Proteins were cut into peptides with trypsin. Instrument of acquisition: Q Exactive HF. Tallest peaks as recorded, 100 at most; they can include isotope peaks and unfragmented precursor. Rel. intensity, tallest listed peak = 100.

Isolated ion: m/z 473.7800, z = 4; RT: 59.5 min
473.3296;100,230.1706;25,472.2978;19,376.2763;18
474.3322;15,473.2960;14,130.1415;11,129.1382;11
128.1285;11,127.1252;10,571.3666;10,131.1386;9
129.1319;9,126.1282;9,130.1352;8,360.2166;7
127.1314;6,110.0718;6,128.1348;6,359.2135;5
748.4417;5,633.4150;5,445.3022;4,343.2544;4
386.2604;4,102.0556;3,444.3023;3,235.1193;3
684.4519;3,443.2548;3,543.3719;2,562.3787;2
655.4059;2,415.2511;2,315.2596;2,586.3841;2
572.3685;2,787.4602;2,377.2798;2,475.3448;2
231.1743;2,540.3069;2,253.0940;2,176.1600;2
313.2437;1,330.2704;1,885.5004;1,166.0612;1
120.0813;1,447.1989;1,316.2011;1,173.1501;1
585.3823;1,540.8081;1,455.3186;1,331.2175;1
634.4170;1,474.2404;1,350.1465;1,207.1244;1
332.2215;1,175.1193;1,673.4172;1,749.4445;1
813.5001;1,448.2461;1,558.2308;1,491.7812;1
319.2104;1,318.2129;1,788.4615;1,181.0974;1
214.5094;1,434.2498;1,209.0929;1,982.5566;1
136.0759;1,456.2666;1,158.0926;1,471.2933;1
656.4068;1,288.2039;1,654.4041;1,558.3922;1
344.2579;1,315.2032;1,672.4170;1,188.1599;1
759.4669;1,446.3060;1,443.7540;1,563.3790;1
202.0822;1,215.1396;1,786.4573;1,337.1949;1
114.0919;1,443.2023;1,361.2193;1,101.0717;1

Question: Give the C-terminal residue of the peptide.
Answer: Lysine, K.

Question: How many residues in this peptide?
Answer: 13 residues in total.

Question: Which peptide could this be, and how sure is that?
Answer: [+229.1629]-LEVLEPPHDASVK[+229.1629]
Match probability: 0.99

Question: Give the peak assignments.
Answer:
imm E 102.0556
imm H 110.0718
tag reporter 126.1282
tag reporter 127.1252
tag reporter 127.1314
tag reporter 128.1285
tag reporter 128.1348
tag reporter 129.1319
tag reporter 129.1382
tag reporter 130.1352
tag reporter 130.1415
tag reporter 131.1386
internal PH-CO 207.1244
whole tag 230.1706
whole tag isotope 231.1743
internal PH 235.1193
internal HD 253.0940
a1 315.2596
b1 343.2544
b1 isotope 344.2579
internal PHD 350.1465
y1 376.2763
y1 isotope 377.2798
y6-H2O++ 434.2498
y6++ 443.2548
y6++ isotope 443.7540
a2 444.3023
internal PPHD 447.1989
y7++ 491.7812
y8++ 540.3069
y8++ isotope 540.8081
a3 543.3719
y3 562.3787
y3 isotope 563.3790
b3 571.3666
b3 isotope 572.3685
y4 633.4150
y4 isotope 634.4170
b4 684.4519
y5 748.4417
y5 isotope 749.4445
b5 813.5001
y6 885.5004
y7 982.5566

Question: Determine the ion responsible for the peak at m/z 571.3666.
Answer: That peak, m/z 571.3666, is b3: the first 3 residues (LEV), charge 1+.